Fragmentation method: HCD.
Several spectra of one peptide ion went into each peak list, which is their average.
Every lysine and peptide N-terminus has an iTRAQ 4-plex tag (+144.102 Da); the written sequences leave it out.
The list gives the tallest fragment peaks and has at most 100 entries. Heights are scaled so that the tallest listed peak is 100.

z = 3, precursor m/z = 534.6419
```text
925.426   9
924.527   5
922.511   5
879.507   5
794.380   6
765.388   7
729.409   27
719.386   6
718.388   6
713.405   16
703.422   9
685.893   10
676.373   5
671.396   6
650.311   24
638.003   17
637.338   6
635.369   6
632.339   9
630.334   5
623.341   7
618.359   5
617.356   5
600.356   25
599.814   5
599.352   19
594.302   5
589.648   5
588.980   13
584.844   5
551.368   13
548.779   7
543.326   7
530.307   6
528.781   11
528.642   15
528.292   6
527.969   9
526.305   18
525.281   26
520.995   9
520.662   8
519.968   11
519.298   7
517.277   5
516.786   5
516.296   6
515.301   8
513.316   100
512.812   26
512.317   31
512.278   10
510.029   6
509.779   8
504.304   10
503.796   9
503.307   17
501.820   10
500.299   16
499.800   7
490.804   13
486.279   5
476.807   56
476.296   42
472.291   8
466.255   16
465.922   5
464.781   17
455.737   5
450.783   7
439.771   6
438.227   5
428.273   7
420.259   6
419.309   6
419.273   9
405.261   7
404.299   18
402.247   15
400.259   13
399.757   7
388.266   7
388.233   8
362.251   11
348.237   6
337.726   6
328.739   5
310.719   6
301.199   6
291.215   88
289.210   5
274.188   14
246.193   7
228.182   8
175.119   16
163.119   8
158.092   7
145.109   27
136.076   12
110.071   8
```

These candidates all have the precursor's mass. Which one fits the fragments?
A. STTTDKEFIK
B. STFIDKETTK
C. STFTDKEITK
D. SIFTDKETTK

Answer: A
Matching b and y ions: 10 for A, 4 for B, 3 for C and 3 for D.

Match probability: 0.99
Assignments: 145.109 -> tag ion; 274.188 -> y1-NH3; 291.215 -> y1; 404.299 -> y2; 476.807 -> y5++; 517.277 -> b4-H2O; 528.642 -> p-H2O+++; 551.368 -> y3; 584.844 -> y7++; 599.814 -> b8++; 635.369 -> y8++; 650.311 -> b5; 685.893 -> y9++; 922.511 -> b6